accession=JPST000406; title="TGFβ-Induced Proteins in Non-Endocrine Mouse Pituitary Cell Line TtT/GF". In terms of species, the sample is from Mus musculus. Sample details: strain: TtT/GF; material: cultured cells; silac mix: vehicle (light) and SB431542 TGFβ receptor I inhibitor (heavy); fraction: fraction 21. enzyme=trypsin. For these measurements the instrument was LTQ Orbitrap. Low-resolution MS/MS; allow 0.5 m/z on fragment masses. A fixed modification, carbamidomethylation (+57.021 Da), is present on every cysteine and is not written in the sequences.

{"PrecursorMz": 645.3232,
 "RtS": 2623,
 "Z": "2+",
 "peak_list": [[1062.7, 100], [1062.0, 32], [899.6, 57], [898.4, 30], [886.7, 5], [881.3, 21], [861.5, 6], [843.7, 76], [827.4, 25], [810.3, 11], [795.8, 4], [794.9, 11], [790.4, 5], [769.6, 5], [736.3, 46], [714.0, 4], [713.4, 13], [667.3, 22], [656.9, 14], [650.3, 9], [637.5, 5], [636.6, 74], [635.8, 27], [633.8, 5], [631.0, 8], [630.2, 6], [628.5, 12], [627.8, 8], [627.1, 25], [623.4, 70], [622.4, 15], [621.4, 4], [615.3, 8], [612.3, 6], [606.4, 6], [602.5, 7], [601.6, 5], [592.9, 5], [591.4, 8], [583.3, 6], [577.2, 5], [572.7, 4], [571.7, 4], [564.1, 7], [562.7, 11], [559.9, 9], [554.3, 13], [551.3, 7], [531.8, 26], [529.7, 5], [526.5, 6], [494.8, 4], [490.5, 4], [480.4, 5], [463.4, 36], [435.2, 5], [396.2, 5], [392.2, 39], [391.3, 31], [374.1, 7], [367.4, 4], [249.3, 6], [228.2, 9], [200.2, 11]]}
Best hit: NIYYLCAPNR(+6) (0.99)
Formula: C51[13C]6H86N16O16S
Error: -0.9 ppm
Backbone bonds with an ion: 6 of 9
From protein: Heat shock protein 75 kDa, mitochondrial (Trap1, Q9CQN1)
Protein's organism: Mus musculus
Marked peaks: [(1062.7, "y8"), (636.6, "parent-H2O^2"), (623.4, "y5"), (899.6, "y7"), (736.3, "y6"), (392.2, "y3"), (463.4, "y4"), (391.3, "b3"), (898.4, "b7"), (531.8, "y8^2"), (827.4, "b6"), (667.3, "b5"), (881.3, "b7-NH3"), (554.3, "b4"), (200.2, "a2"), (810.3, "b6-NH3"), (650.3, "b5-NH3"), (228.2, "b2"), (606.4, "y5-NH3")]